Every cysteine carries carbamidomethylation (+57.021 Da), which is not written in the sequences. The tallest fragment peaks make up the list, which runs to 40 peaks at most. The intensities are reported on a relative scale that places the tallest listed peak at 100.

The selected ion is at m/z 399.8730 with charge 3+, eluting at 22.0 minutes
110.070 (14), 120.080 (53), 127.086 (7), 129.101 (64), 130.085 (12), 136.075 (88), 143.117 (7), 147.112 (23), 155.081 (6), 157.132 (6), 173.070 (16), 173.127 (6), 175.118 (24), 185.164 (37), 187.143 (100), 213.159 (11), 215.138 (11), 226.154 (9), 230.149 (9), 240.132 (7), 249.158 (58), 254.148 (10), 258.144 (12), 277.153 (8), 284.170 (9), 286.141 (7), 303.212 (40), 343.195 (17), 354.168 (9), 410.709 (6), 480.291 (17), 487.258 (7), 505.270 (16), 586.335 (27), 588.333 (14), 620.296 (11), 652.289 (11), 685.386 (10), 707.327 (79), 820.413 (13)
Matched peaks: a2 187.143 | Imm-Y 136.075 | y6 707.327 | LY-CO internal 249.158 | y2 303.212 | y1 175.118 | y4 505.270 | y7 820.413 | b2 215.138 | y5 620.296 | y6++ 354.168 | LY internal 277.153 | y4-H2O 487.258 | y7++ 410.709
Peptide call: TLYISDSDKR (secure)
Modified residues: none
Monoisotopic mass: 1196.6037 Da
Precursor mass error: -5.5 ppm
Explained intensity: 53%
Bonds covered: 7 of 9
Protein match: Recombining binding protein suppressor of hairless (RBPJ, Q06330)
Neutral mass: 1196.597 Da
Order not fixed by the main ion series: T1-L2, S7-D8

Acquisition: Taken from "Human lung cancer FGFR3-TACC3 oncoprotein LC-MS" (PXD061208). The sample originates from Homo sapiens. Recorded for this sample: strain: A549; material: cell lysate immunoprecipitate; extract: anti-FLAG immunoprecipitation. Proteins were subjected to digestion with trypsin. Data were collected with HCD fragmentation on Orbitrap Exploris 480.